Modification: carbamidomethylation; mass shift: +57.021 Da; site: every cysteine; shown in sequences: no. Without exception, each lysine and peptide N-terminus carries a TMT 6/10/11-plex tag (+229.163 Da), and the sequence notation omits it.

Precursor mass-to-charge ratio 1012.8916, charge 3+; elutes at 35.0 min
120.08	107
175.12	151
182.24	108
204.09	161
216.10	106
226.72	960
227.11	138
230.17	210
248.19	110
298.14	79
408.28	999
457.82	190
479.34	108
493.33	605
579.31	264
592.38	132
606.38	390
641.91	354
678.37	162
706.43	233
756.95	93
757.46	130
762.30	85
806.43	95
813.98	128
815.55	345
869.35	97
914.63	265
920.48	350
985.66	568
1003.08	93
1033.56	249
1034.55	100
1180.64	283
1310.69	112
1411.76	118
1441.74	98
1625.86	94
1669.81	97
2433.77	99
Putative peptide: KLDVAPEAETNTEFLNQVSMVSR (firm, 99%)
Modified residues: only the fixed ones; Molecular formula: C126[13C]8H220N32[15N]2O43S; Theoretical neutral mass: 3035.6003 Da; Share of listed intensity explained: 73%; Backbone bonds with an ion: 15 of 22; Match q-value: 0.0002
Annotated peaks:
- 408.28: b3^2+
- 493.33: b5^2+
- 985.66: b5
- 606.38: b7^2+
- 641.91: b8^2+
- 920.48: y8
- 815.55: b3
- 1180.64: y10
- 914.63: b4
- 579.31: y5
- 1033.56: y9
- 706.43: b9^2+
- 230.17: tag ion
- 457.82: b4^2+
- 678.37: y6
- 175.12: y1
- 227.11: int(PE)
- 757.46: b10^2+ isotope
- 813.98: b11^2+
- 120.08: immonium F
- 216.10: int(TN)
- 1034.55: y9 isotope
- 806.43: y7
- 756.95: b10^2+
- 298.14: int(APE)

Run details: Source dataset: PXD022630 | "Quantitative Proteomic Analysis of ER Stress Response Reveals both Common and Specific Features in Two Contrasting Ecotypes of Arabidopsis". The biological material was derived from Arabidopsis thaliana. Proteins were subjected to digestion with trypsin. MS instrument: Q Exactive | fragmentation: HCD.